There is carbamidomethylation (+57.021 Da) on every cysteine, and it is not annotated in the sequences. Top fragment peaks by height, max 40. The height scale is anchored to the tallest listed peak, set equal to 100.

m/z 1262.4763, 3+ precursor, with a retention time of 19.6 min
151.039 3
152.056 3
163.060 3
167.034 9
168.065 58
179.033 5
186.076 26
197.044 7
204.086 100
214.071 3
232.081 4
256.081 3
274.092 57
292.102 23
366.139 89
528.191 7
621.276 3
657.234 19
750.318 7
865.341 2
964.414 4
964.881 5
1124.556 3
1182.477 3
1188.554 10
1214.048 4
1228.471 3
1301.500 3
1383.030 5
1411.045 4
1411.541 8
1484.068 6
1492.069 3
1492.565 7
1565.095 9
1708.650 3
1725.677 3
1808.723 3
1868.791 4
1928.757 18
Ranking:
#1 VN(+2059.73)GSCEDVDECATGGR (prob. 90%)
Modified residues: an N-glycan of composition HexNAc4Hex5Fuc1NeuAc1 on N2; Precursor error: -0.2 ppm; Explained intensity: 79%; Bond coverage: 4 of 15; Observed mass: 3784.407 Da; Order not fixed by the main ion series: V1-D7, C11-R16
Marked peaks: 621.276 is y6, 750.318 is y7, 865.341 is y8, 964.414 is y9, 168.065 is HexNAc-2H2O oxonium, 186.076 is HexNAc-H2O oxonium, 204.086 is HexNAc oxonium, 274.092 is NeuAc-H2O oxonium, 292.102 is NeuAc oxonium, 366.139 is HexHexNAc oxonium, 528.191 is Hex2HexNAc oxonium, 657.234 is HexHexNAcNeuAc oxonium, 964.881 is Y1++, 1228.471 is Y4++, 1725.677 is Y0, 1928.757 is Y1

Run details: Protease used: trypsin. For these spectra the fragmentation method was HCD.